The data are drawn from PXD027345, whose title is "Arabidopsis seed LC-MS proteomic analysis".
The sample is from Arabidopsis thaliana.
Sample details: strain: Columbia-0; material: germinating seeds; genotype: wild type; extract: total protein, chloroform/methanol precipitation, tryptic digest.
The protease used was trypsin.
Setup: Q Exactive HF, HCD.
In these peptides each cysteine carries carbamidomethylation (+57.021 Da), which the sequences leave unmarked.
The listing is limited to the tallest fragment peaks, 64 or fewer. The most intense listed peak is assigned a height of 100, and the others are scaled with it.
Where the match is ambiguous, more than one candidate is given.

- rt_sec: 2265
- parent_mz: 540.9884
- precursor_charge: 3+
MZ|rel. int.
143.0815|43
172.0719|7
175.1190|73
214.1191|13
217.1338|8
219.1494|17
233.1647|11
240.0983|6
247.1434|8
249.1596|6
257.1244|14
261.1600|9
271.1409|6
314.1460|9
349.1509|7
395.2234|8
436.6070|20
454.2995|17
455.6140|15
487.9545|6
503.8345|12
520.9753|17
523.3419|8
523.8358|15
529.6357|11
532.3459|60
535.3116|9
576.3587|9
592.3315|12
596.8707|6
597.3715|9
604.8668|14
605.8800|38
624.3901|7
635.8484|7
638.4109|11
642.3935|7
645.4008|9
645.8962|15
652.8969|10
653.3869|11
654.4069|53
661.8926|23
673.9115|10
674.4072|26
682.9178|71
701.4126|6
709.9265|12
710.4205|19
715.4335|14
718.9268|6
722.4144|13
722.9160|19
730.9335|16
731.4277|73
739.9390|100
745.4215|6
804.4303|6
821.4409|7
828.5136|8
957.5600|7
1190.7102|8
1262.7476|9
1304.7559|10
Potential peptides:
1) (carb)-VNGPFGVIRPPLRR (85%)
Elemental formula: C73H121N25O17 | Bond coverage: 9 of 13 | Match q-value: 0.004 | Precursor neutral mass: 1619.943 Da
Peak annotations:
739.9390: y13^2
175.1190: y1
731.4277: y13-NH3^2
682.9178: y12^2
532.3459: y9^2
654.4069: y11^2
143.0815: b1
605.8800: y10^2
674.4072: y12-NH3^2
436.6070: y11^3
454.2995: y7^2
645.8962: y11-NH3^2
523.8358: y9-NH3^2
455.6140: y12^3
257.1244: b2
503.8345: y8^2
638.4109: y5
535.3116: p-NH3^3
597.3715: y10-NH3^2
314.1460: b3
172.0719: internal NG
240.0983: b2-NH3